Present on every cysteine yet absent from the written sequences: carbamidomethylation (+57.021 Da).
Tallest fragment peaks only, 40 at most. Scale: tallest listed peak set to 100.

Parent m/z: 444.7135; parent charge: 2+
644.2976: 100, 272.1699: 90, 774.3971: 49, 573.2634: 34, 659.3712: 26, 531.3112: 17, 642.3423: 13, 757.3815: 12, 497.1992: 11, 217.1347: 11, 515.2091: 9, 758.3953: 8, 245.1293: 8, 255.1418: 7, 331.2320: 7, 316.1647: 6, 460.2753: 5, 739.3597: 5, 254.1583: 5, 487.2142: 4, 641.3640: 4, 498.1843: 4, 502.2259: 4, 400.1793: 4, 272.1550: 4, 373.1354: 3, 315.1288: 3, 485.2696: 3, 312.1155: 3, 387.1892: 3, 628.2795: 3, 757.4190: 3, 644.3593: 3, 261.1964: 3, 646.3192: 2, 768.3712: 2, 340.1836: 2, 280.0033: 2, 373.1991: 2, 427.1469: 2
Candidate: MLAADDPR [0.99]
Error: -5.2 ppm | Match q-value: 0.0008 | Taxon: Caulobacter vibrioides | Precursor neutral mass: 887.412 Da | Stretches of unproven order: A4-D5, P7-R8
Peak annotations: 272.1699 (y2); 387.1892 (y3); 573.2634 (y5); 644.2976 (y6); 757.3815 (y7); 245.1293 (b2); 316.1647 (b3); 502.2259 (b5); 254.1583 (y2-H2O); 255.1418 (y2-NH3); 739.3597 (y7-H2O); 217.1347 (a2); 373.1354 (internal AADD)

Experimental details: The sample material stems from Caulobacter vibrioides NA1000. Conditions of this sample: strain: NA1000; medium: PYE. The proteins underwent trypsin digestion. Instrument for these spectra: timsTOF Pro.